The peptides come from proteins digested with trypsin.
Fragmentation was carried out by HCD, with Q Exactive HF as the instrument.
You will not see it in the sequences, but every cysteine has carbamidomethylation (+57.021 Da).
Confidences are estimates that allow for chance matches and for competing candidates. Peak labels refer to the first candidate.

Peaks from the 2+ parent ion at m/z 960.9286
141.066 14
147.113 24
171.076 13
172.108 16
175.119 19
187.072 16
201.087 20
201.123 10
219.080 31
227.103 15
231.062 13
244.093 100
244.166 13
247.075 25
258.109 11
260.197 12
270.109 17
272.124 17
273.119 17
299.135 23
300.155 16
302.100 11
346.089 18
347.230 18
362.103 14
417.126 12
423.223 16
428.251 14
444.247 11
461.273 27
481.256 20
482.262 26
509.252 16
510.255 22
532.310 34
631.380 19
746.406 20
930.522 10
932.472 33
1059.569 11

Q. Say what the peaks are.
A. 147.11 y1, 260.20 y2, 347.23 y3, 461.27 y4, 532.31 y5, 631.38 y6, 746.41 y7, 930.52 y9, 1059.57 y10, 244.09 b3, 444.25 y4-NH3, 258.11 int(DAA), 272.12 int(AAE), 273.12 int(ANS), 300.16 int(AID), 302.10 int(DDA), 346.09 int(DDD), 362.10 int(DMD), 417.13 int(DDDA)

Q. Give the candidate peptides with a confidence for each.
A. {"AGDMDDDAAEAIDVANSLK": "99%"}

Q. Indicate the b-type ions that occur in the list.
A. b3.

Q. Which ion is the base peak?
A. That's b3 at m/z 244.093, in other words the first 3 residues (AGD), charge 1+.

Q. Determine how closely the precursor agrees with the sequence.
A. We calculate m/z 960.9282, so the error is +0.4 ppm.

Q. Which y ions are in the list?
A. y1, y2, y3, y4, y5, y6, y7, y9 and y10.